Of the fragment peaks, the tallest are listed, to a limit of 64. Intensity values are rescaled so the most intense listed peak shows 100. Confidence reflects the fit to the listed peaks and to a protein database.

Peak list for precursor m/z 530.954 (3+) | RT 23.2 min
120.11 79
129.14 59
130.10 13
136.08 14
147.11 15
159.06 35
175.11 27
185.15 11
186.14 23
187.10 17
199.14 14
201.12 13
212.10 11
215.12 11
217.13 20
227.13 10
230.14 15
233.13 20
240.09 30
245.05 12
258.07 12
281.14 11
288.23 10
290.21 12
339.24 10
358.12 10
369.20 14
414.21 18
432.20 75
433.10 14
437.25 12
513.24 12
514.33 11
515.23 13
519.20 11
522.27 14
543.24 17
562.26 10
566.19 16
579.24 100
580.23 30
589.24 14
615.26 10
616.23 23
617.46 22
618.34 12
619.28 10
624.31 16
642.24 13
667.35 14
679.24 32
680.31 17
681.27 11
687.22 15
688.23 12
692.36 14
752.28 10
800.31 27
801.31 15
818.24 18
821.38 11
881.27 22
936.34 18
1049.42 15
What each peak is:
| m/z | ion |
|---|---|
| 175.11 | y1+ +R |
| 432.20 | y4+ +GTV |
| 579.24 | y5+ +F |
| 290.21 | y5++ |
| 692.36 | y6+ +I |
| 821.38 | y7+ +E |
| 936.34 | y8+ +D |
| 1049.42 | y9+ +I |
| 589.24 | y10++ +K |
| 667.35 | y12++ +VG |
| 258.07 | b2+ +EQ |
| 358.12 | y3-NH3+ |
| 562.26 | y5-NH3+ |
| 240.09 | b2-H2O+ |
| 230.14 | a2+ |
| 414.21 | b4+ or y4-H2O+ |
| 120.11 | F immonium |
| 433.10 | y4+ isotope |
Match: EQVGKIDEIFGTVR
Posterior probability: 99%
Alternatives: -
Formula: C70H115N19O23
Explained intensity: 39%
Bond coverage: 9 of 13
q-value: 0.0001
Protein: H/ACA ribonucleoprotein complex subunit 1 (Gar1, Q7KVQ0)
Observed mass: 1589.840 Da

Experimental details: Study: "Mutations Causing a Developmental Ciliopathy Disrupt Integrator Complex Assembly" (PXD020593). Species listed for the study: Drosophila melanogaster and Homo sapiens. The sample: strain: S2. The sample was digested using trypsin. What were the spectra measured on? Orbitrap Fusion. Fragment tolerance: 0.5 m/z.